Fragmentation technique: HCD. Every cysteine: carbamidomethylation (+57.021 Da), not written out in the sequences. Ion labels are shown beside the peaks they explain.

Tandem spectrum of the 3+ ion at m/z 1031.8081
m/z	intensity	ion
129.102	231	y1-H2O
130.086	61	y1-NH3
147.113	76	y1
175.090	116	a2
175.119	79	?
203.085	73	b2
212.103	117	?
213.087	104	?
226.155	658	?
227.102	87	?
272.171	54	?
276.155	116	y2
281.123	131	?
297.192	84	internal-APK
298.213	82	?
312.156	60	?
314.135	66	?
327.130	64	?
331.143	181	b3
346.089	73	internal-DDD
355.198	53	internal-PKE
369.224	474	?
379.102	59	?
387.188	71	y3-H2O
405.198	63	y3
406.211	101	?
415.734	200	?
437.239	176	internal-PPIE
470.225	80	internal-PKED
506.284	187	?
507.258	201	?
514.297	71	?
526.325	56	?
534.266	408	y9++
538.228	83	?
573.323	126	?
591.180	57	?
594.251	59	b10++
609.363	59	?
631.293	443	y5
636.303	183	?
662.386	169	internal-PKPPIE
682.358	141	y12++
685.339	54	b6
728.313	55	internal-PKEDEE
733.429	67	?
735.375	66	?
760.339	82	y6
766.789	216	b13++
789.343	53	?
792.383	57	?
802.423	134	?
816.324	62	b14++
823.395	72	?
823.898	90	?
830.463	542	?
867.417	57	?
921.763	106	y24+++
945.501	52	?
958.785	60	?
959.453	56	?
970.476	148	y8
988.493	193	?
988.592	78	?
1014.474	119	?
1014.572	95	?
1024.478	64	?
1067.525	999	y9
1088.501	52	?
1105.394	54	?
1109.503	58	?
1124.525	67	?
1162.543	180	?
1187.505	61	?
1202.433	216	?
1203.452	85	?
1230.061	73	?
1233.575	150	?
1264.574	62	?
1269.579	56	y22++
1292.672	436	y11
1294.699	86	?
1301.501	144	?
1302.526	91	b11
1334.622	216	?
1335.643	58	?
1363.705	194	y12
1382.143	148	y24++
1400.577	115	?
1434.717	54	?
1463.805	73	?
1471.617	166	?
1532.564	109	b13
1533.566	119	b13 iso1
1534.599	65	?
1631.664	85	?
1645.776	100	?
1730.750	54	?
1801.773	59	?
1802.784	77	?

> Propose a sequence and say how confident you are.
MAQPKEDEEEDDDVVAPKPPIEPEEEK [near certain]